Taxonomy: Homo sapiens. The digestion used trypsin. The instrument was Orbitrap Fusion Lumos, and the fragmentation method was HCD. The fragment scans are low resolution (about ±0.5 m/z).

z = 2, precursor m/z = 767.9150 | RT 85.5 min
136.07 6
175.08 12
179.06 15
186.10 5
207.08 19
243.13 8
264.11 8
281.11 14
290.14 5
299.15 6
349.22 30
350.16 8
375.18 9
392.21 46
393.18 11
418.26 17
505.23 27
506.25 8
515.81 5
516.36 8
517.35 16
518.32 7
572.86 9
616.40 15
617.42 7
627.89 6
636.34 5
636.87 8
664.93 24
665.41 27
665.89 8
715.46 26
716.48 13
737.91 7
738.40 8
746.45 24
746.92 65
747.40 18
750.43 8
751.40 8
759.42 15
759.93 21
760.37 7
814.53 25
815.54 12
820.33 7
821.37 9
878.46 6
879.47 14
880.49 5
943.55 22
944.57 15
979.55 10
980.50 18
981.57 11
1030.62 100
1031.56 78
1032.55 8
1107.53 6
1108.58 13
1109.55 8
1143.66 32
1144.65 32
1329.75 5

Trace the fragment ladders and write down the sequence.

Neutral precursor mass: 1533.815 Da, from m/z 767.9150 at charge 2+.

Beginning at water plus a proton (19.018), read the y ions from the C-terminus:
y1 175.08: +156.06 = R
y2 290.14: +115.06 = D
y3 418.26: +128.12 = K/Q
y4 517.35: +99.09 = V
y5 616.40: +99.05 = V
y6 715.46: +99.06 = V
y7 814.53: +99.07 = V
y8 943.55: +129.02 = E
y9 1030.62: +87.07 = S
y10 1143.66: +113.04 = L/I
Gap from the last y ion to MH+: 391.16 = a gap, not read here

The b series is read from the N-terminus and starts from a proton (1.007):
b 207.08: +206.07 = a gap, not read here
b 264.11: +57.03 = G
b 392.21: +128.10 = K/Q
b 505.23: +113.02 = L/I
b 820.33: +315.10 = a gap (could be E + W, in either order)

Result: [gap 206.07]G(K/Q)LSEVVVV(K/Q)DR, incomplete where a mass is shown. Mass does not tell L from I, so L stands for either.

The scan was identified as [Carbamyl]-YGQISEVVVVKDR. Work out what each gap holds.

Gap 206.07 -> [Carbamyl]-Y (206.069)
Calculated mass 1533.815 Da; observed 1533.815 Da.

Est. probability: 0.90
Peak identities: 136.07 is immonium Y | 175.08 is y1 | 179.06 is a1 | 207.08 is b1 | 264.11 is b2 | 290.14 is y2 | 349.22 is y6-H2O^2+ | 375.18 is b3-NH3 | 392.21 is b3 | 393.18 is b3 13C | 418.26 is y3 | 505.23 is b4 | 506.25 is b4 13C | 515.81 is y9^2+ | 517.35 is y4 | 518.32 is y4 13C | 616.40 is y5 | 617.42 is y5 13C | 636.87 is y11^2+ | 664.93 is y12^2+ | 715.46 is y6 | 716.48 is y6 13C | 814.53 is y7 | 815.54 is y7 13C | 820.33 is b7 | 943.55 is y8 | 944.57 is y8 13C | 1030.62 is y9 | 1031.56 is y9 13C | 1143.66 is y10